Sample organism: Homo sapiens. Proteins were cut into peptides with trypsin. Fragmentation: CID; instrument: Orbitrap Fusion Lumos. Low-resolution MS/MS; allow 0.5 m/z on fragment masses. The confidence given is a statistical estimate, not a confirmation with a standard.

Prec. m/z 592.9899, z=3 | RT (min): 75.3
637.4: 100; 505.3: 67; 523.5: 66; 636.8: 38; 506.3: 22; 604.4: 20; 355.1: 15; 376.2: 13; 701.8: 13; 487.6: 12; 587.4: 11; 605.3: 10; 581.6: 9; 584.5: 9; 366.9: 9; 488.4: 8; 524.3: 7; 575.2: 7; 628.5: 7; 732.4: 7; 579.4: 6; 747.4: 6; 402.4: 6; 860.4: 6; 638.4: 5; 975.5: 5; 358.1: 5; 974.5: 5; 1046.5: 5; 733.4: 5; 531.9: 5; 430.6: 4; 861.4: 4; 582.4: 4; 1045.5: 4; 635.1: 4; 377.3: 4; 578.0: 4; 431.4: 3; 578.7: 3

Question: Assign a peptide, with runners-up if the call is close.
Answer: (+229.16)-MQEELNAQVEK(+229.16), 0.99

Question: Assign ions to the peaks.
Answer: 366.9 is y4++, 376.2 is y1, 377.3 is y1 M+1, 402.4 is y5++, 430.6 is b5++, 487.6 is b6++, 505.3 is y2, 506.3 is y2 M+1, 523.5 is b7++, 587.4 is b8++ or y3-NH3, 604.4 is y3, 605.3 is y3 M+1, 636.8 is b9++, 701.8 is b10++, 732.4 is y4, 747.4 is b4, 860.4 is b5, 974.5 is b6, 1045.5 is b7

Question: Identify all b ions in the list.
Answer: b4, b5, b6, b7, b9 and b10.

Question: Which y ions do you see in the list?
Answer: y1, y2, y3, y4 and y5.